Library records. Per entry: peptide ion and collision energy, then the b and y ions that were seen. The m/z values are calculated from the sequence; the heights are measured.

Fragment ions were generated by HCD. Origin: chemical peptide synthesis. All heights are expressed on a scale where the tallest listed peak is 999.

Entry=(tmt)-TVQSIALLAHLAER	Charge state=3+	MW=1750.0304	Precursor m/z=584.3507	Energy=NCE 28
m/z & relative abundance & Annotation \\
175.119 & 150 & y1 \\
304.162 & 40 & y2 \\
313.174 & 360 & y5²⁺ \\
331.218 & 20 & b1 \\
348.693 & 230 & y6²⁺ \\
375.199 & 220 & y3 \\
405.235 & 240 & y7²⁺ \\
430.286 & 40 & b2 \\
461.777 & 240 & y8²⁺ \\
488.283 & 300 & y4 \\
497.296 & 220 & y9²⁺ \\
553.838 & 30 & y10²⁺ \\
558.345 & 130 & b3 \\
597.354 & 20 & y11²⁺ \\
625.342 & 829 & y5 \\
632.385 & 220 & b10²⁺ \\
645.377 & 539 & b4 \\
661.383 & 20 & y12²⁺ \\
688.927 & 130 & b11²⁺ \\
696.379 & 999 & y6 \\
724.445 & 50 & b12²⁺ \\
758.461 & 220 & b5 \\
788.967 & 120 & b13²⁺ \\
809.463 & 539 & y7 \\
829.498 & 759 & b6 \\
922.547 & 260 & y8 \\
942.582 & 430 & b7 \\
993.584 & 270 & y9 \\
1055.666 & 80 & b8 \\
1106.668 & 20 & y10 \\
1126.703 & 130 & b9 \\

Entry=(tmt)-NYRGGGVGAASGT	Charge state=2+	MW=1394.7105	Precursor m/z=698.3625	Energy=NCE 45
m/z & relative abundance & Annotation \\
120.066 & 397 & y1 \\
177.087 & 320 & y2 \\
264.119 & 64 & y3 \\
344.213 & 448 & b1 \\
417.725 & 230 & b6²⁺ \\
467.259 & 115 & b7²⁺ \\
495.770 & 999 & b8²⁺ \\
507.276 & 269 & b2 \\
531.288 & 679 & b9²⁺ \\
566.807 & 166 & b10²⁺ \\
610.323 & 102 & b11²⁺ \\
663.378 & 102 & b3 \\
834.442 & 115 & b6 \\
933.510 & 77 & b7 \\
990.532 & 307 & b8 \\
1061.569 & 141 & b9 \\

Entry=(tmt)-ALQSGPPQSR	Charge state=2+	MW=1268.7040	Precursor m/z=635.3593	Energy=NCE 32
m/z & relative abundance & Annotation \\
175.119 & 500 & y1 \\
262.151 & 70 & y2 \\
301.207 & 649 & b1 \\
414.291 & 460 & b2 \\
487.262 & 60 & y4 \\
542.350 & 480 & b3 \\
584.315 & 290 & y5 \\
629.382 & 370 & b4 \\
641.337 & 300 & y6 \\
686.403 & 999 & b5 \\
728.369 & 460 & y7 \\
783.456 & 120 & b6 \\
856.427 & 509 & y8 \\
969.511 & 559 & y9 \\
1008.568 & 180 & b8 \\
1095.600 & 260 & b9 \\

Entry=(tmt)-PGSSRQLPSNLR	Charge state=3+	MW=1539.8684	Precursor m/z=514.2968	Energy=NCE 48
m/z & relative abundance & Annotation \\
175.119 & 999 & y1 \\
288.203 & 110 & y2 \\
293.669 & 30 & y5²⁺ \\
357.708 & 340 & b5²⁺ \\
384.244 & 230 & b2 \\
402.246 & 60 & y3 \\
421.738 & 250 & b6²⁺ \\
471.276 & 300 & b3 \\
478.280 & 120 & b7²⁺ \\
489.278 & 210 & y4 \\
526.806 & 20 & b8²⁺ \\
535.807 & 10 & y9²⁺ \\
558.308 & 150 & b4 \\
570.322 & 110 & b9²⁺ \\
586.331 & 639 & y5 \\
607.834 & 20 & y11²⁺ \\
627.344 & 70 & b10²⁺ \\
699.415 & 150 & y6 \\
714.410 & 100 & b5 \\
827.473 & 100 & y7 \\

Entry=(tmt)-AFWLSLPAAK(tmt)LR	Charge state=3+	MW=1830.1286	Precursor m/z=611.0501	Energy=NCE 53
m/z & relative abundance & Annotation \\
175.119 & 340 & y1 \\
288.203 & 50 & y2 \\
301.207 & 899 & b1 \\
442.798 & 50 & y6²⁺ \\
448.276 & 999 & b2 \\
499.340 & 20 & y7²⁺ \\
634.355 & 450 & b3 \\
645.461 & 10 & y3 \\
716.498 & 20 & y4 \\
747.439 & 110 & b4 \\
787.535 & 30 & y5 \\
834.471 & 60 & b5 \\
884.588 & 140 & y6 \\
997.672 & 10 & y7 \\
1084.704 & 40 & y8 \\
1197.788 & 20 & y9 \\

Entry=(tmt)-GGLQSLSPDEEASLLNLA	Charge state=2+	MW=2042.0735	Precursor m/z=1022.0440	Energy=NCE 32
m/z & relative abundance & Annotation \\
203.139 & 30 & y2 \\
317.182 & 30 & y3 \\
344.213 & 20 & b2 \\
430.266 & 20 & y4 \\
457.297 & 60 & b3 \\
585.356 & 180 & b4 \\
672.388 & 130 & b5 \\
785.472 & 619 & b6 \\
872.504 & 999 & b7 \\
1084.584 & 80 & b9 \\
1213.626 & 70 & b10 \\
1342.669 & 80 & b11 \\
1413.706 & 60 & b12 \\
1500.738 & 50 & b13 \\
1613.822 & 20 & b14 \\

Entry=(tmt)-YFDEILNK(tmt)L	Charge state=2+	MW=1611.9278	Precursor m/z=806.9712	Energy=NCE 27
m/z & relative abundance & Annotation \\
393.234 & 360 & b1 \\
489.360 & 150 & y2 \\
540.302 & 150 & b2 \\
603.403 & 260 & y3 \\
655.329 & 999 & b3 \\
716.487 & 310 & y4 \\
741.424 & 919 & b8²⁺ \\
784.371 & 230 & b4 \\
829.571 & 190 & y5 \\
897.456 & 240 & b5 \\
958.613 & 749 & y6 \\
1010.540 & 130 & b6 \\
1073.640 & 150 & y7 \\
1124.583 & 90 & b7 \\
1220.709 & 230 & y8 \\

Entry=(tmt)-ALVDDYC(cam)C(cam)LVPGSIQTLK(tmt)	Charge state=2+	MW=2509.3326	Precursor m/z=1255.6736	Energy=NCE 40
m/z & relative abundance & Annotation \\
301.207 & 709 & b1 \\
376.276 & 569 & y1 \\
414.291 & 719 & b2 \\
489.360 & 290 & y2 \\
513.360 & 380 & b3 \\
590.407 & 350 & y3 \\
628.387 & 539 & b4 \\
718.466 & 230 & y4 \\
743.414 & 999 & b5 \\
831.550 & 80 & y5 \\
906.477 & 220 & b6 \\
918.582 & 80 & y6 \\
975.604 & 50 & y7 \\
1066.508 & 240 & b7 \\
1072.656 & 959 & y8 \\
1171.725 & 80 & y9 \\
1226.538 & 410 & b8 \\
1284.809 & 20 & y10 \\
1339.622 & 300 & b9 \\
1438.691 & 170 & b10 \\
1444.839 & 20 & y11 \\

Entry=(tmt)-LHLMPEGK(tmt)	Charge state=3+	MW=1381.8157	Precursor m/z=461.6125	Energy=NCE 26
m/z & relative abundance & Annotation \\
240.660 & 70 & b2²⁺ \\
297.202 & 440 & b3²⁺ \\
330.200 & 999 & y4²⁺ \\
343.254 & 30 & b1 \\
362.723 & 110 & b4²⁺ \\
376.276 & 20 & y1 \\
395.720 & 60 & y5²⁺ \\
433.297 & 250 & y2 \\
475.770 & 10 & b6²⁺ \\
480.313 & 350 & b2 \\
562.340 & 170 & y3 \\
593.397 & 360 & b3 \\
659.393 & 629 & y4 \\
724.438 & 420 & b4 \\
790.433 & 20 & y5 \\

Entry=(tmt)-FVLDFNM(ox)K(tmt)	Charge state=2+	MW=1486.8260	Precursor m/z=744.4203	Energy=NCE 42
m/z & relative abundance & Annotation \\
376.276 & 280 & y1 \\
377.239 & 999 & b1 \\
476.307 & 679 & b2 \\
523.311 & 20 & y2 \\
589.391 & 230 & b3 \\
637.354 & 20 & y3 \\
704.418 & 749 & b4 \\
784.422 & 30 & y4 \\
851.486 & 140 & b5 \\
965.529 & 130 & b6 \\
1012.534 & 20 & y6 \\
1111.602 & 20 & y7 \\

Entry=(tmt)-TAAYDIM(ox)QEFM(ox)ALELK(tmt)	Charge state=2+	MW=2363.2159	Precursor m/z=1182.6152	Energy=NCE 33
m/z & relative abundance & Annotation \\
331.218 & 240 & b1 \\
376.276 & 539 & y1 \\
402.255 & 290 & b2 \\
473.292 & 440 & b3 \\
489.360 & 490 & y2 \\
618.402 & 320 & y3 \\
636.355 & 270 & b4 \\
731.486 & 180 & y4 \\
751.382 & 999 & b5 \\
802.524 & 170 & y5 \\
864.466 & 380 & b6 \\
949.559 & 60 & y6 \\
1011.502 & 120 & b7 \\
1096.627 & 110 & y7 \\
1139.560 & 60 & b8 \\
1225.670 & 30 & y8 \\
1268.603 & 70 & b9 \\
1353.729 & 40 & y9 \\
1415.671 & 40 & b10 \\
1500.764 & 30 & y10 \\
1613.848 & 30 & y11 \\

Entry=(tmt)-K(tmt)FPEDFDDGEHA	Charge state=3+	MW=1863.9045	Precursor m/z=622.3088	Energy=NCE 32
m/z & relative abundance & Annotation \\
227.114 & 809 & y2 \\
294.218 & 130 & b1²⁺ \\
356.156 & 40 & y3 \\
367.752 & 230 & b2²⁺ \\
413.178 & 190 & y4 \\
480.800 & 190 & b4²⁺ \\
528.205 & 120 & y5 \\
538.313 & 969 & b5²⁺ \\
566.215 & 10 & y10²⁺ \\
587.428 & 90 & b1 \\
611.847 & 100 & b6²⁺ \\
643.232 & 20 & y6 \\
669.361 & 589 & b7²⁺ \\
726.874 & 689 & b8²⁺ \\
734.497 & 60 & b2 \\
755.385 & 569 & b9²⁺ \\
790.300 & 60 & y7 \\
819.906 & 999 & b10²⁺ \\
905.327 & 30 & y8 \\
960.592 & 10 & b4 \\
1075.619 & 10 & b5 \\
1131.422 & 20 & y10 \\
1278.491 & 10 & y11 \\